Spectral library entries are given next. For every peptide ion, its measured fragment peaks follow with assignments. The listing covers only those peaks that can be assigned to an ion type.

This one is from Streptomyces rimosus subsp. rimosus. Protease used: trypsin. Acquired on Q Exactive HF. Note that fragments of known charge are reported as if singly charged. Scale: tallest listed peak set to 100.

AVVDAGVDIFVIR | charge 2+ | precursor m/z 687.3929
BEGIN PEAKS
(120.081, 47%) "F immonium"
(143.118, 88%) "a2"
(171.113, 100%) "b2"
(175.119, 68%) "y1"
(215.103, 24%) "internal VD"
(286.139, 15%) "internal VDA"
(343.161, 12%) "internal VDAG"
(385.210, 13%) "b4"
(534.340, 18%) "y4"
(647.425, 44%) "y5"
(762.453, 59%) "y6"
(861.519, 18%) "y7"
(918.542, 100%) "y8"
(989.580, 75%) "y9"
(1104.606, 97%) "y10"
(1203.677, 54%) "y11"
END PEAKS
P(correct): 0.99

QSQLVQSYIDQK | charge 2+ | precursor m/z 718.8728
BEGIN PEAKS
(101.072, 85%) "a1"
(129.103, 48%) "y1-H2O"
(130.087, 20%) "y1-NH3"
(136.076, 30%) "Y immonium"
(147.113, 47%) "y1"
(198.088, 27%) "b2-H2O"
(216.098, 32%) "b2"
(257.161, 18%) "y2-H2O"
(258.145, 53%) "y2-NH3"
(275.171, 45%) "y2"
(326.145, 29%) "b3-H2O"
(327.130, 100%) "b3-NH3"
(344.155, 26%) "b3"
(390.199, 47%) "y3"
(439.232, 19%) "b4-H2O"
(440.215, 37%) "b4-NH3"
(503.286, 27%) "y4"
(666.349, 25%) "y5"
(753.380, 56%) "y6"
(864.414, 56%) "y7-NH3"
(881.440, 47%) "y7"
(980.509, 65%) "y8"
(1093.593, 22%) "y9"
END PEAKS
P(correct): 0.99